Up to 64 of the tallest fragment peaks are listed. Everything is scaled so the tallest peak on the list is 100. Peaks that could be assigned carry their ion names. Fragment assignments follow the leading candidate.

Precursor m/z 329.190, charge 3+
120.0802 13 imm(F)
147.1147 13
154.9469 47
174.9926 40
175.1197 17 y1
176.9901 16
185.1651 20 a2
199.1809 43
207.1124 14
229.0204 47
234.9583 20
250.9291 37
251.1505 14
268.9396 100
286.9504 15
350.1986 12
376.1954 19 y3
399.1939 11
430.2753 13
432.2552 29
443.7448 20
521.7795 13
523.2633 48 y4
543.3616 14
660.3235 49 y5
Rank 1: VLIHFSNR - 99%
Formula: C45H72N14O11; Calculated mass: 984.5505 Da; Bond coverage: 4 of 7; Protein match: PH and SEC7 domain-containing protein 3 (PSD3, Q9NYI0); Protein positions: 655-662; Taxon: Homo sapiens; Observed mass: 984.548 Da

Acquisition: The biological source of the sample is Homo sapiens. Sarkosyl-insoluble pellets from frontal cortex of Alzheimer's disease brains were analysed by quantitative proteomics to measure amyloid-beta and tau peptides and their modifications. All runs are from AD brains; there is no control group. The sample: material: frontal cortex; clinical group: Alzheimer's disease. Proteolysis was carried out with trypsin. Note that the data were acquired on Orbitrap Eclipse with HCD fragmentation.